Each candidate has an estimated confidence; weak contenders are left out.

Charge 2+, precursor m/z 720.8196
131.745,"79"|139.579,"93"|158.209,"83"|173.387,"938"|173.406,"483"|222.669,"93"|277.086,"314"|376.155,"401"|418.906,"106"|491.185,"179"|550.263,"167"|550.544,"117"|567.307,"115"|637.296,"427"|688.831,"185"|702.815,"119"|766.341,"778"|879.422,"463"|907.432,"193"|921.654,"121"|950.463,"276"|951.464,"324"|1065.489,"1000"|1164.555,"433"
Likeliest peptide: M[+15.9949]EVDAIESPYDR (prob. 99%)
Calculated mass: 1439.6239 Da; Explained intensity: 64%; Precursor neutral mass: 1439.625 Da; Stretches of unproven order: M1-E2, P9-R12
Labelled peaks: 277.086 = b(2) | 376.155 = b(3) | 491.185 = b(4) | 550.263 = y(4) | 637.296 = y(5) | 766.341 = y(6) | 879.422 = y(7) | 950.463 = y(8) | 951.464 = y(8) iso1 | 1065.489 = y(9) | 1164.555 = y(10)

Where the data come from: Species sampled: Ferrimicrobium acidiphilum DSM 19497. Proteolytic enzyme: trypsin. Instrument: Orbitrap Fusion; fragmentation: HCD.